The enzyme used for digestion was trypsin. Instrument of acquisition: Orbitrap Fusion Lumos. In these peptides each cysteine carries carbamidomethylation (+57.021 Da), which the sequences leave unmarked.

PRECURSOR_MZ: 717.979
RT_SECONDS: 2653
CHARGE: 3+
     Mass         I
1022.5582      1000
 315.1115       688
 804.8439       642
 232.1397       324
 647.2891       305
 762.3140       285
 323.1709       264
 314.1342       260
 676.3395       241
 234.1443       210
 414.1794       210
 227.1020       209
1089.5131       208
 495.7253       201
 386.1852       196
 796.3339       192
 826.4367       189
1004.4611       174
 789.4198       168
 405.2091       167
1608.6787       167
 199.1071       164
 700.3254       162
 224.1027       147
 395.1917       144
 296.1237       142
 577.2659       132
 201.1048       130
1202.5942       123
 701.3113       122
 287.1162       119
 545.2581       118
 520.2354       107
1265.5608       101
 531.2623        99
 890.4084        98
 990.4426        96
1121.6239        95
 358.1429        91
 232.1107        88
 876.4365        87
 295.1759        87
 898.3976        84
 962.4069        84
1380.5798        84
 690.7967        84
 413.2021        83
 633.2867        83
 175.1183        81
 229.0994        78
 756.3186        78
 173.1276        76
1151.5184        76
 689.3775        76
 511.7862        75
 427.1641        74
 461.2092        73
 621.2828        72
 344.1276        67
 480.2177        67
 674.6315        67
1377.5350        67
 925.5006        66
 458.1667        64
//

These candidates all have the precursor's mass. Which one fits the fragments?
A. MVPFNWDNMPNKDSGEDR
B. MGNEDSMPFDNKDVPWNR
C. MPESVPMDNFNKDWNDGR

MPESVPMDNFNKDWNDGR, option C.

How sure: confident
Annotated peaks:
mz,ion
804.8439,y13²⁺
232.1397,y2
647.2891,y5
762.3140,y6
314.1342,int(PES)
796.3339,y13-NH3²⁺
1608.6787,y13
296.1237,int(PES-H2O)
201.1048,a2
1265.5608,y10
890.4084,y7
358.1429,b3
962.4069,y16²⁺
1380.5798,y11
690.7967,y11²⁺
413.2021,int(PESV)
633.2867,y10²⁺
175.1183,y1
229.0994,b2
756.3186,y12²⁺
1151.5184,y9
427.1641,b4-H2O
461.2092,y4
344.1276,int(PMD)
458.1667,int(PMDN)